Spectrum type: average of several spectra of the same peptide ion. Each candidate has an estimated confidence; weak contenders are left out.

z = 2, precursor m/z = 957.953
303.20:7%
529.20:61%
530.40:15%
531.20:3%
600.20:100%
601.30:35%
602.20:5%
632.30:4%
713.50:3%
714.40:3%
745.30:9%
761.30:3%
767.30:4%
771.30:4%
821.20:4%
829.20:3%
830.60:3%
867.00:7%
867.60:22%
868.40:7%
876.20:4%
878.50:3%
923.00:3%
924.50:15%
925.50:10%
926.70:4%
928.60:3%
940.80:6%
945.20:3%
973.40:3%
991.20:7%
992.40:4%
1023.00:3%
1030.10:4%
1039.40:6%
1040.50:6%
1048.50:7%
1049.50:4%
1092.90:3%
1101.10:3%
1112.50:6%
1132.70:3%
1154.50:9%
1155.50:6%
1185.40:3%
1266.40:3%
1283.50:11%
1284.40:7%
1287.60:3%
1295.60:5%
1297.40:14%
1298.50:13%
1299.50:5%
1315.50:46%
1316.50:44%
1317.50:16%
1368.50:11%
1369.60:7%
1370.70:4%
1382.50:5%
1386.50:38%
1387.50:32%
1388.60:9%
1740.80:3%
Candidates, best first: {"AWFQVEDDGPGIAPEQR": "99%"}
Calculated monoisotopic mass: 1913.8908 Da | Source protein: Sensor histidine kinase EnvZ (envZ, P0AEJ4) | Protein positions: 367-383
Annotation: {"303.20": "y2", "529.20": "y4", "600.20": "y5", "713.50": "y6", "867.60": "y8", "924.50": "y9", "1039.40": "y10", "1154.50": "y11", "1283.50": "y12", "1382.50": "y13", "632.30": "b5", "761.30": "b6", "876.20": "b7", "991.20": "b8", "1048.50": "b9", "1315.50": "b12", "1386.50": "b13", "1740.80": "b16", "1266.40": "y12-NH3", "973.40": "b8-H2O", "1185.40": "b11-NH3", "1297.40": "b12-H2O", "1368.50": "b13-H2O", "1287.60": "a12", "601.30": "y5 13C", "868.40": "y8 13C", "925.50": "y9 13C", "1049.50": "b9 13C", "1155.50": "y11 13C", "1284.40": "y12 13C", "1316.50": "b12 13C", "1387.50": "b13 13C"}

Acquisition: Sample: Escherichia coli. The experiment used CID for fragmentation. Fragment masses are of low resolution, good to about 0.5 m/z.